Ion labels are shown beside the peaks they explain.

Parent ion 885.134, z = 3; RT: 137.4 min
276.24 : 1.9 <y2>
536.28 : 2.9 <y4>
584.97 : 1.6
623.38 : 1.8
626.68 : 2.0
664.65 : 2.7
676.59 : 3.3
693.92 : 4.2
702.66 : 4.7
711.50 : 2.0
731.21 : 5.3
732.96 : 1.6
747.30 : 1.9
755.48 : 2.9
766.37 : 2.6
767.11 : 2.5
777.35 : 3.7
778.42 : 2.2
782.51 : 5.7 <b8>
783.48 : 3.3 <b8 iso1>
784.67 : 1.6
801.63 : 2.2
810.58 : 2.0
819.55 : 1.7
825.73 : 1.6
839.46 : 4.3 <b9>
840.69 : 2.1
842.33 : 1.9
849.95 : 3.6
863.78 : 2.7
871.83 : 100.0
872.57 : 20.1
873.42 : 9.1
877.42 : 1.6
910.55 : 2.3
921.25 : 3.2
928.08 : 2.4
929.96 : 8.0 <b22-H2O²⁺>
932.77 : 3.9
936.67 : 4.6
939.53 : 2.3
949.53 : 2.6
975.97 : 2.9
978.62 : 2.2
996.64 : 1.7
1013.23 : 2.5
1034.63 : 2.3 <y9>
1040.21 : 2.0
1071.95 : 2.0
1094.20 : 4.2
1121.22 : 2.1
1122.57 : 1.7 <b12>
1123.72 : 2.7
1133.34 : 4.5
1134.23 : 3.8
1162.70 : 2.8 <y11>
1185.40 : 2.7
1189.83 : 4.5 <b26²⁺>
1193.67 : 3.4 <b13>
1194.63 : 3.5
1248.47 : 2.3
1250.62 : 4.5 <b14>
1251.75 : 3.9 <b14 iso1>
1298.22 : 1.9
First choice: (+229.16)-AGGPGAAAGPGEAGPGSGAGTVLQFLTR
ID confidence: 0.99
Chemical formula: C112[13C]4H186N33[15N]O37
Monoisotopic mass: 2652.3823 Da
Bonds covered: 9 of 27
Order not fixed by the main ion series: A1-A8, P10-E12, P15-S17, G18-A19, G20-Q24, F25-L26, T27-R28

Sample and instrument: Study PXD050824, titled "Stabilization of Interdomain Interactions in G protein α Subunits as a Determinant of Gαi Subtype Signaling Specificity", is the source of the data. Species sampled: Homo sapiens. The protease here was trypsin. Instrument = Orbitrap Fusion; fragmentation = CID. The fragment scans are low resolution (about ±0.5 m/z).